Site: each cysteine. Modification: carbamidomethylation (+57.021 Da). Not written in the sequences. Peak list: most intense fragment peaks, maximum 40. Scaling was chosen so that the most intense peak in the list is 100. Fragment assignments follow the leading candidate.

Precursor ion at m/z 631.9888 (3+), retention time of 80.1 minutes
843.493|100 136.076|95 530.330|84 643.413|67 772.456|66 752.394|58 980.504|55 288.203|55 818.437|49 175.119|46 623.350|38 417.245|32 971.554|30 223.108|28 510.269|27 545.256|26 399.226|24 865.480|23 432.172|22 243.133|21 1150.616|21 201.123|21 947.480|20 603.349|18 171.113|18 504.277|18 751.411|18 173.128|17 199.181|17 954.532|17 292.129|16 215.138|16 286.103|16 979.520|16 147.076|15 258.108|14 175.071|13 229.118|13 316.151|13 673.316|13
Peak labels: 175.119 (y1), 288.203 (y2), 417.245 (y3), 530.330 (y4), 643.413 (y5), 772.456 (y6), 843.493 (y7), 971.554 (y8), 175.071 (b2), 432.172 (b4), 545.256 (b5), 673.316 (b6), 954.532 (y8-NH3), 286.103 (b3-H2O), 147.076 (a2), 947.480 (prec++), 215.138 (internal-EI-CO), 243.133 (internal-EI), 258.108 (internal-EQ), 292.129 (internal-YQ), 136.076 (imm(Y))
Interpretation: SSEQLQSYQAEIIELR
Estimated probability: 0.99
Other candidates: n/a
Chemical formula: C81H132N22O30; Intensity explained: 62%; Bond coverage: 12 of 15; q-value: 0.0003

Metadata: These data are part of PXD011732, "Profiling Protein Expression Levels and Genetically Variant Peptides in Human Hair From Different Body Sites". Sample source (organism): Homo sapiens. Hair shafts were rinsed and heated overnight in sodium dodecanoate buffer with dithioerythritol, alkylated with iodoacetamide, and detergent was removed by ethyl acetate extraction; trypsin digestion; nanoLC-MS/MS on a Q Exactive Orbitrap. Cleaved with trypsin. Data were collected with HCD fragmentation on Q Exactive.